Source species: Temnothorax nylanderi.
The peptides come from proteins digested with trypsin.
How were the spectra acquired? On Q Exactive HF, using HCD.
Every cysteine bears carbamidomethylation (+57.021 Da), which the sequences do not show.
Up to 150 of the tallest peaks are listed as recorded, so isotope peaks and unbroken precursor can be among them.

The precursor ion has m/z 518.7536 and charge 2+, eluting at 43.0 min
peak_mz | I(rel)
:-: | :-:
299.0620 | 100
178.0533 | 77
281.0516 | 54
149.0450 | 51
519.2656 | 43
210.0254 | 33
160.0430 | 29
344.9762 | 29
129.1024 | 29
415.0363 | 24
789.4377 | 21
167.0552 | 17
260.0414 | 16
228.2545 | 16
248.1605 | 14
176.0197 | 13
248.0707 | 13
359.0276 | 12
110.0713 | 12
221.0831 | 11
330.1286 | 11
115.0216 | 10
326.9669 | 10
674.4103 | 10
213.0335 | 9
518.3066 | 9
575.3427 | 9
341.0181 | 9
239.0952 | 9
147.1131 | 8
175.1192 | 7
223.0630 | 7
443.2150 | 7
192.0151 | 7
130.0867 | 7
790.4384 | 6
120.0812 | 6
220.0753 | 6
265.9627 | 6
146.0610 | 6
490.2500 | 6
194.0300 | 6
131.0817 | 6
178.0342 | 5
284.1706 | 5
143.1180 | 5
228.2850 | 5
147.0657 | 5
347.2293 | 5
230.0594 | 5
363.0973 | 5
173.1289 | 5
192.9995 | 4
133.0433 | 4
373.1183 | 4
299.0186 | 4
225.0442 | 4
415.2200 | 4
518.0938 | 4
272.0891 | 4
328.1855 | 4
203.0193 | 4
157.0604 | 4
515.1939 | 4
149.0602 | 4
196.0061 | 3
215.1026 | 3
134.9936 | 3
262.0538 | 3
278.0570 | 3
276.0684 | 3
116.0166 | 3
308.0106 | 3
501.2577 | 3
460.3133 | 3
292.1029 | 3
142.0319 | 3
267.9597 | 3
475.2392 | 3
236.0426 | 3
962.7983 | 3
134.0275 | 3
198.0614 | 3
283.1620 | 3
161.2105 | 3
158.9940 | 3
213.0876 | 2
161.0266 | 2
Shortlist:
#1 SCDVDLVTK: good, 90%
Monoisotopic mass: 1035.4907 Da
Precursor error: +1.9 ppm
Explained intensity: 15%
Cleavages seen: 8 of 8
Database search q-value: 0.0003
Order not shown by the fragments: none
Peak labels:
147.1131 y1
248.1605 y2
347.2293 y3
460.3133 y4
575.3427 y5
674.4103 y6
789.4377 y7
475.2392 y8 2+
248.0707 b2
363.0973 b3
129.1024 y1-H2O
130.0867 y1-NH3
230.0594 b2-H2O
220.0753 a2
133.0433 C(cam) immonium
790.4384 y7 iso1